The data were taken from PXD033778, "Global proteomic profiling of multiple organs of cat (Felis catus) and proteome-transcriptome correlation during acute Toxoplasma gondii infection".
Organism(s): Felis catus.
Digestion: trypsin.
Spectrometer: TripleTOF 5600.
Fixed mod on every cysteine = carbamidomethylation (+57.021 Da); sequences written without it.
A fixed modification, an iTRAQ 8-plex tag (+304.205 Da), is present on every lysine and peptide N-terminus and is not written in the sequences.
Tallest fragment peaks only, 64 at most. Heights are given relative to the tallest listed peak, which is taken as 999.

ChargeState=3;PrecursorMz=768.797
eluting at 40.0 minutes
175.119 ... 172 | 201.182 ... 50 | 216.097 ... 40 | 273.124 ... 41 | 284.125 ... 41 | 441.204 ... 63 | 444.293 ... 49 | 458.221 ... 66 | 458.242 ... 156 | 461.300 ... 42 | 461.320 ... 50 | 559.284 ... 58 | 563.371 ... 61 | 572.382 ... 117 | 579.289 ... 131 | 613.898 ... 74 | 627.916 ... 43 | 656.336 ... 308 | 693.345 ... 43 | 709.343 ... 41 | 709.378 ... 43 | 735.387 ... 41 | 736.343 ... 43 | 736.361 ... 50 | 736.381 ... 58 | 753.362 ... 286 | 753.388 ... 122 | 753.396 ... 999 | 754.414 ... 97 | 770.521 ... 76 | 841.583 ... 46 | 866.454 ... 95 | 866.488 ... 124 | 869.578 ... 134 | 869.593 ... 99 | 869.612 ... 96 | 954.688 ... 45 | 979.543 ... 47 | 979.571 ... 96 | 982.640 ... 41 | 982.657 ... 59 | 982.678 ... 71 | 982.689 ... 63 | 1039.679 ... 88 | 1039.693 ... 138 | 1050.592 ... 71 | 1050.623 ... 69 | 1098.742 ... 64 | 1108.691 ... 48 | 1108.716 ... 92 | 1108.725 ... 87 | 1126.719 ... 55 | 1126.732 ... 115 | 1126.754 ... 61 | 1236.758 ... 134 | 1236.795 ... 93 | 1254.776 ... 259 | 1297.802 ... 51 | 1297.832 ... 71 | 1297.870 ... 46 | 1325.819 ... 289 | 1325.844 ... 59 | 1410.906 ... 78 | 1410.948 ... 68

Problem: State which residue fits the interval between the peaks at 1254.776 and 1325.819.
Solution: That is a gap of 71.043, so it matches alanine (A) (residue mass 71.037).

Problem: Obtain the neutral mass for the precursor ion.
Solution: First m/z − 1.00728, then × 3: 2303.369 Da.

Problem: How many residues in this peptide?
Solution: A total of 19 residues.

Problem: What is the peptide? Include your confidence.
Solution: RPLVVLGSQALLPPTPADR - high

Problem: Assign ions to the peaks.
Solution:
y1: 175.119
y4: 458.242
y5: 559.284
y6: 656.336
y7: 753.388
y8: 866.488
y9: 979.571
y10: 1050.592
b1: 461.320
b4: 770.521
b5: 869.593
b6: 982.678
b7: 1039.693
b8: 1126.719
b9: 1254.776
b10: 1325.819
y2-NH3: 273.124
y4-NH3: 441.204
y7-H2O: 735.387
y7-NH3: 736.361
b8-H2O: 1108.716
b9-H2O: 1236.758
a10: 1297.832
PAD internal: 284.125